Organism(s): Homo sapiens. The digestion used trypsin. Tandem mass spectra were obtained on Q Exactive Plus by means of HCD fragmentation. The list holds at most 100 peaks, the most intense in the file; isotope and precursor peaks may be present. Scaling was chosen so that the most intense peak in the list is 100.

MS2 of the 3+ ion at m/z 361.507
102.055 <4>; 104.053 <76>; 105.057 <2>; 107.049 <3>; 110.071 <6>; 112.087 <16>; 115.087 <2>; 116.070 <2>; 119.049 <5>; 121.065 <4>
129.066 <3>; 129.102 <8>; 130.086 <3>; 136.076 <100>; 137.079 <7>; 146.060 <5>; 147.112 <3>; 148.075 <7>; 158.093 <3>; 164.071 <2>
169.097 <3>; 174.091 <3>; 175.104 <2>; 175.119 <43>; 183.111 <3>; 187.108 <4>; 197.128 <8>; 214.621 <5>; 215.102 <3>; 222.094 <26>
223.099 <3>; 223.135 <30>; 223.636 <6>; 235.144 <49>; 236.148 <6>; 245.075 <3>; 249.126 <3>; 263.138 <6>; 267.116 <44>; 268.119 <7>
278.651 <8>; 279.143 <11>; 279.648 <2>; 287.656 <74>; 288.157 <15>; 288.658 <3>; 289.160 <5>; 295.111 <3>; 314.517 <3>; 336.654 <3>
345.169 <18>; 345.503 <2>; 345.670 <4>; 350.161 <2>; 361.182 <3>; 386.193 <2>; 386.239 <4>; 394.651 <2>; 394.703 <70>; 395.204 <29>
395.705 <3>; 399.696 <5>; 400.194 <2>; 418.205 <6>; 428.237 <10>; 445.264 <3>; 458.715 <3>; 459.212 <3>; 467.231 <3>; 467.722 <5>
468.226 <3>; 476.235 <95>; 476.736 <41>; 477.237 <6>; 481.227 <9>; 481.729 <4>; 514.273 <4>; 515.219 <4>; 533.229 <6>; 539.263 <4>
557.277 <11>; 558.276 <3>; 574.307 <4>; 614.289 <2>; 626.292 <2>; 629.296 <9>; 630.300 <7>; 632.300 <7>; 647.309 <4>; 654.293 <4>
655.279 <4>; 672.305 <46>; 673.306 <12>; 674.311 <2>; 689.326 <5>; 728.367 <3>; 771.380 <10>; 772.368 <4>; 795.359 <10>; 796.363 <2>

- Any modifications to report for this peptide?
  Negative.

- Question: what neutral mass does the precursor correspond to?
  1081.499 Da, the result of (m/z minus 1.00728) times 3.

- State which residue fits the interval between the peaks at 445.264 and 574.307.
  The interval measures 129.043 and matches glutamate (E), residue mass 129.043.

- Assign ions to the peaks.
  102.055  imm. E
104.053  imm. M
105.057  imm. M M+1
112.087  imm. R-NH3
136.076  imm. Y
137.079  imm. Y M+1
158.093  y1-NH3
175.119  y1
187.108  VD-CO internal
214.621  y3-NH3²⁺
215.102  VD internal
223.135  y3²⁺
223.636  y3²⁺ M+1
235.144  YV-CO internal
236.148  YV-CO internal M+1
245.075  DE internal
263.138  YV internal
267.116  a2
268.119  a2 M+1
278.651  y4-H2O²⁺
279.143  y4-NH3²⁺
279.648  y4-NH3²⁺ M+1
287.656  y4²⁺
288.157  y4²⁺ M+1
288.658  y4²⁺ M+2
295.111  b2
336.654  y5-NH3²⁺
345.169  y5²⁺
345.670  y5²⁺ M+1
386.193  y6-NH3²⁺
394.703  y6²⁺
395.204  y6²⁺ M+1
395.705  y6²⁺ M+2
400.194  ENR internal
428.237  y3-NH3
445.264  y3
467.231  y7-H2O²⁺
467.722  y7-NH3²⁺
468.226  y7-NH3²⁺ M+1
476.235  y7²⁺
476.736  y7²⁺ M+1
477.237  y7²⁺ M+2
515.219  DENR internal
557.277  y4-NH3
558.276  y4-NH3 M+1
574.307  y4
672.305  y5-NH3
673.306  y5-NH3 M+1
674.311  y5-NH3 M+2
689.326  y5
771.380  y6-NH3

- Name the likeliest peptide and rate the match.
  MYVDENRR
P(correct): 99%
Alternatives: none close

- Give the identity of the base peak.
  It is imm. Y at m/z 136.076: the immonium ion of tyrosine.

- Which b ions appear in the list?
  b2.

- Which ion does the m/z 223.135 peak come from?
  m/z 223.135, ion y3²⁺, the last 3 residues (NRR), charge 2+.

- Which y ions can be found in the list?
  y1, y3, y4, y5, y6 and y7.